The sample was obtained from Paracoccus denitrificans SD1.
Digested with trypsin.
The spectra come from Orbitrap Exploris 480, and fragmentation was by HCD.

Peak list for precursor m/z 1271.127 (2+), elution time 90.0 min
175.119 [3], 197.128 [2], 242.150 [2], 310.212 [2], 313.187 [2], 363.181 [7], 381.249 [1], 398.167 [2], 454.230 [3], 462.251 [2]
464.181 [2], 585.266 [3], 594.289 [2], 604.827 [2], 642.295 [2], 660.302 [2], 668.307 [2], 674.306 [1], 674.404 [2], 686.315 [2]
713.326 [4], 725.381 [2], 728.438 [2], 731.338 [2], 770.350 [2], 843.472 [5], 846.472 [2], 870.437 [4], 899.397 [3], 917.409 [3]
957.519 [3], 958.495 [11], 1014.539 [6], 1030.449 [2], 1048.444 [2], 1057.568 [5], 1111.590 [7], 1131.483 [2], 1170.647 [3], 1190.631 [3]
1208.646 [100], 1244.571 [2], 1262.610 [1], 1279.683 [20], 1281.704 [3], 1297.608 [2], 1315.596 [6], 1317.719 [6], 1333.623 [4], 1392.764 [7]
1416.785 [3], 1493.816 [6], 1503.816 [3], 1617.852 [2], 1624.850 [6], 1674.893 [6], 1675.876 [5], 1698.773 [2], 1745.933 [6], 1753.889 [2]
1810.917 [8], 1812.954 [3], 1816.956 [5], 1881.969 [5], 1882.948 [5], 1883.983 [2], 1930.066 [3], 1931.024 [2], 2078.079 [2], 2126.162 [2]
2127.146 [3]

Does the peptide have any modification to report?
No, nothing to report.

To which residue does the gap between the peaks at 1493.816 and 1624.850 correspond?
The separation is 131.034, consistent with methionine (M) at residue mass 131.040.

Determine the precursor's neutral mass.
The calculation (m/z − 1.00728) × 2 returns 2540.239 Da.

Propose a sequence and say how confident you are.
1. TMSGSPVAGEMTLAPPGPGEVLVGMR: high

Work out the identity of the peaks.
- y1+, 175.119
- y3+, 363.181
- y4+, 462.251
- y6+, 674.404
- y9+, 957.519
- y10+, 1014.539
- y11+, 1111.590
- y12+, 1208.646
- y13+, 1279.683
- y14+, 1392.764
- y15+, 1493.816
- y16+, 1624.850
- y17+, 1753.889
- y18+, 1810.917
- y19+, 1881.969
- y21+, 2078.079
- b5+, 464.181
- b7+, 660.302
- b8+, 731.338
- b10+, 917.409
- b11+, 1048.444
- b14+, 1333.623
- y12-H2O+, 1190.631
- b7-H2O+, 642.295
- b8-H2O+, 713.326
- b9-H2O+, 770.350
- b10-H2O+, 899.397
- b12-H2O+, 1131.483
- b13-H2O+, 1244.571
- b14-H2O+, 1315.596
- parent-NH3++, 1262.610
- PV internal, 197.128
- PVAGE internal, 454.230
- PVAGEM internal, 585.266

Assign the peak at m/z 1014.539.
Identity of m/z 1014.539: y10+ - the last 10 residues (GPGEVLVGMR), charge 1+.